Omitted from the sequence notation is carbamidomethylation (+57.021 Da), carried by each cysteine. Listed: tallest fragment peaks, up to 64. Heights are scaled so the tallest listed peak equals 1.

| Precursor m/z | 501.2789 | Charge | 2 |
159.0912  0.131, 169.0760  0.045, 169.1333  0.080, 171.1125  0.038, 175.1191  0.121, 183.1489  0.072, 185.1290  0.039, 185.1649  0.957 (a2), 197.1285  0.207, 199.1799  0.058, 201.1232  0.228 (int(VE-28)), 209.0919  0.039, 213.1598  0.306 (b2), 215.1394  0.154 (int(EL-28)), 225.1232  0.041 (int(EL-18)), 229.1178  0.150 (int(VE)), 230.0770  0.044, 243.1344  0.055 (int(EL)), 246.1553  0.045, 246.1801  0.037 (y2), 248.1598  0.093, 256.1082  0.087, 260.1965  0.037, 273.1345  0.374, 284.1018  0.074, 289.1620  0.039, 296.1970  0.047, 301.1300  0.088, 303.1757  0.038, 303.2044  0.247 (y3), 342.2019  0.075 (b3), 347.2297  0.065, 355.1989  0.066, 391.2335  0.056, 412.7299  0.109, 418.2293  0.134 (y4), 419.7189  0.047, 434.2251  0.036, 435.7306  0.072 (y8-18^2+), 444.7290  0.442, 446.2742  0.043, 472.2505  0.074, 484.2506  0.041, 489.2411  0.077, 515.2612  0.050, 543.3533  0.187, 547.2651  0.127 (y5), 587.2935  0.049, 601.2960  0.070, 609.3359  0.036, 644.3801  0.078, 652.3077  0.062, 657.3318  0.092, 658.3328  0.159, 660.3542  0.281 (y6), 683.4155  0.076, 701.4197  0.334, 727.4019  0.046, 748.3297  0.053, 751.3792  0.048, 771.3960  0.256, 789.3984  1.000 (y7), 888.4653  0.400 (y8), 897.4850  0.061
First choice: IVELEDGVK
Confidence: confident
Other contenders: none in contention
Modified residues: none | Molecular formula: C44H76N10O16 | Calculated mass: 1000.5441 Da | Precursor error: -0.8 ppm | Cleavages seen: 7 of 8 | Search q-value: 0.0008 | Source protein: Small ribosomal subunit protein bS1 (rpsA, O67462) | Taxon: Aquifex aeolicus | Precursor neutral mass: 1000.543 Da | Residues the ladder does not order: V8-K9

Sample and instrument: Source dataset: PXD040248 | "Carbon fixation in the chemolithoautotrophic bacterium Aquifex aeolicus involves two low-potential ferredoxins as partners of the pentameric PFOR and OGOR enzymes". Sample from Aquifex aeolicus. Sample details: strain: VF5; material: cells; medium: SME mineral medium with thiosulfate under H2/CO2; time: late exponential phase; extract: total protein extract (5% SDS), S-Trap digestion. Proteolysis: trypsin. For these measurements the instrument was Q Exactive and fragmentation was done by HCD.